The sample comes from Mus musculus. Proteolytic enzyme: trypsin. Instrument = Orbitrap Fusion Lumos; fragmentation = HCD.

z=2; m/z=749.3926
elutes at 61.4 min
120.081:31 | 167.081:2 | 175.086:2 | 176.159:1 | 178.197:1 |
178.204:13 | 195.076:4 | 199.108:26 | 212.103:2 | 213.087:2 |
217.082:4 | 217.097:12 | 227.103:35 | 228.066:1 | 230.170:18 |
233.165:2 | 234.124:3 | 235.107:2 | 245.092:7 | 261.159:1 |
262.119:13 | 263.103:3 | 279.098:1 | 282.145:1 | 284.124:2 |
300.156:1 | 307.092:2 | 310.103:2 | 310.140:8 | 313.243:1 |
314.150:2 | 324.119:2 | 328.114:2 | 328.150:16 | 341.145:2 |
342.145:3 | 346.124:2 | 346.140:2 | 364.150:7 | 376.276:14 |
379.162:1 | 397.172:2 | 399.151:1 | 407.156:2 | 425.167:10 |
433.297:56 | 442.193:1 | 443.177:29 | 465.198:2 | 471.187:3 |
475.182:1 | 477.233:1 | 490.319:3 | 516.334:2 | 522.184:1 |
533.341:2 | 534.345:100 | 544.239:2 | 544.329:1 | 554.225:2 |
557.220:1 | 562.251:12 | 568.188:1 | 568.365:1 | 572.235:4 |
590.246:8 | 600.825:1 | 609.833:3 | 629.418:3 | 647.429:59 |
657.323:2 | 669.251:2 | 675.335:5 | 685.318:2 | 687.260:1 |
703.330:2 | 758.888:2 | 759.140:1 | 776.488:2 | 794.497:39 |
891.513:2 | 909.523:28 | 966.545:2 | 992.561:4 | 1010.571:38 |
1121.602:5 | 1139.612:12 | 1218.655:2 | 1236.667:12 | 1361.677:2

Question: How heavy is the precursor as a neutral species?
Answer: The neutral mass is 1496.771 Da, from (m/z − 1.00728) × 2.

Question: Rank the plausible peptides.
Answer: FNPETDFLTGK[+229.1629]
Estimated confidence: almost certain, 99%

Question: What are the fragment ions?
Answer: imm. F (120.081); internal PE-CO (199.108); internal NP (212.103); internal TD (217.082); internal PE (227.103); tag ion (230.170); internal FL-CO (233.165); a2 (234.124); internal DF-CO (235.107); b2-NH3 (245.092); internal FL (261.159); b2 (262.119); internal DF (263.103); internal PET-H2O (310.140); internal ETD-H2O (328.114); internal PET (328.150); internal NPE (341.145); b3-NH3 (342.145); internal ETD (346.124); internal TDF-H2O (346.140); internal TDF (364.150); y1 (376.276); y2 (433.297); internal NPET (442.193); internal PETD (443.177); b4-NH3 (471.187); internal TDFL (477.233); y3-H2O (516.334); y3 (534.345); b5-NH3 (572.235); internal PETDF (590.246); y9-H2O 2+ (609.833); y4-H2O (629.418); y4 (647.429); b6-NH3 (687.260); internal PETDFL (703.330); y5-H2O (776.488); y5 (794.497); y6-H2O (891.513); y6 (909.523); y7-H2O (992.561); y7 (1010.571); y8-H2O (1121.602); y8 (1139.612); y9-H2O (1218.655); y9 (1236.667)